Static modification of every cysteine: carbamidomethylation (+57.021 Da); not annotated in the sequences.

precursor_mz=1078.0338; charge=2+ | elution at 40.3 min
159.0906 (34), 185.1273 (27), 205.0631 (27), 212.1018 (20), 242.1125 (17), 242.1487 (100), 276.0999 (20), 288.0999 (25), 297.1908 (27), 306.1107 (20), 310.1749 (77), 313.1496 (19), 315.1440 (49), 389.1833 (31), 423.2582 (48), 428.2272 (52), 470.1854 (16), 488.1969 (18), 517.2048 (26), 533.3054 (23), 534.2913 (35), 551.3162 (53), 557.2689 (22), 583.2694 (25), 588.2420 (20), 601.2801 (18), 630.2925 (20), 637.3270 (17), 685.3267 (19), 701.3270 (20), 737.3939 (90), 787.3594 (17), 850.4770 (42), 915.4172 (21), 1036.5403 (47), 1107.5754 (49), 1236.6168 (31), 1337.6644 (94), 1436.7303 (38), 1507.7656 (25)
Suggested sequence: LAGM(+15.99)TGTAVTEAGELWQIYK, secure, 99%
PTMs: oxidation on M4
Theoretical neutral mass: 2154.0667 Da
Error: -6.3 ppm
Share of listed intensity explained: 80%
Cleavages seen: 14 of 19
Observed mass: 2154.053 Da
Stretches of unproven order: L1-A2, T5-T7, G13-E14, Y19-K20
Annotated peaks: [(159.0906, "immonium W"), (185.1273, "b2"), (205.0631, "internal GM(+15.99)"), (242.1487, "b3"), (276.0999, "internal AGM(+15.99)"), (288.0999, "internal GM(+15.99)T-H2O"), (306.1107, "internal GM(+15.99)T"), (310.1749, "y2"), (315.1440, "internal WQ"), (389.1833, "b4"), (423.2582, "y3"), (428.2272, "internal LWQ"), (533.3054, "y4-H2O"), (534.2913, "y4-NH3"), (551.3162, "y4"), (557.2689, "internal ELWQ"), (630.2925, "b7-H2O"), (701.3270, "b8-H2O"), (737.3939, "y5"), (850.4770, "y6"), (1036.5403, "y8"), (1107.5754, "y9"), (1236.6168, "y10"), (1337.6644, "y11"), (1436.7303, "y12"), (1507.7656, "y13")]

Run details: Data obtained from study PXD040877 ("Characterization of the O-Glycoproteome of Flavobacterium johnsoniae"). The sample is from Flavobacterium johnsoniae UW101. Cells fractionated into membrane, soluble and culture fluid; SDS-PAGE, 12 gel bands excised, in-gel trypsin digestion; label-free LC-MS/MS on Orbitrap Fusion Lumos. Digestion was done with trypsin. The measurements were made on Orbitrap Fusion Lumos.